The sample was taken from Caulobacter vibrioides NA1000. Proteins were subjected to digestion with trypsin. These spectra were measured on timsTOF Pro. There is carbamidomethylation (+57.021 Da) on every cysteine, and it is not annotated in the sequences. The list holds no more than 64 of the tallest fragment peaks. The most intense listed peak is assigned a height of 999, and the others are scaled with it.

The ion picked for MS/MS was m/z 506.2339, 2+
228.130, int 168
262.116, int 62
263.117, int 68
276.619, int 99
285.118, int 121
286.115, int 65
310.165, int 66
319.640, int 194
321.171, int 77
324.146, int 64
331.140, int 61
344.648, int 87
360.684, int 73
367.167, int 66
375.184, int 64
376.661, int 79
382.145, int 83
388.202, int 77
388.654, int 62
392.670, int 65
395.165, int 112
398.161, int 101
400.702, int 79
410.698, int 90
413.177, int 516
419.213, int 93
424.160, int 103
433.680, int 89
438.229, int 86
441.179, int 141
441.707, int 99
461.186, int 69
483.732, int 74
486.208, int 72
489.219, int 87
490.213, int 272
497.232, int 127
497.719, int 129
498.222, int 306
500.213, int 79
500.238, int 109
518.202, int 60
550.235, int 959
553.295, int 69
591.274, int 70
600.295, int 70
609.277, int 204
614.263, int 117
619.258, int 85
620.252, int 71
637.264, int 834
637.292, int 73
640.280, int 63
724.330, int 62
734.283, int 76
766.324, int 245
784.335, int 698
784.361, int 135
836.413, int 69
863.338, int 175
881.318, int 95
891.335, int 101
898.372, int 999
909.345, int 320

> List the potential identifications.
LNFSHGAHE
Confidence: confident, 99%
Runners-up: -

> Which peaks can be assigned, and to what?
b2 = 228.130 | int NF = 262.116 | y2 = 285.118 | y7++ = 392.670 | y4-H2O = 395.165 | y4 = 413.177 | y8-NH3++ = 441.179 | int NFSH = 486.208 | parent-H2O++ = 497.232 | parent-NH3++ = 497.719 | y5 = 550.235 | y6-H2O = 619.258 | y6 = 637.264 | y7-H2O = 766.324 | y7 = 784.335 | y8 = 898.372

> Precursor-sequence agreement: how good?
The m/z should be 506.2358 in theory, so the error is -3.7 ppm.

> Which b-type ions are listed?
b2.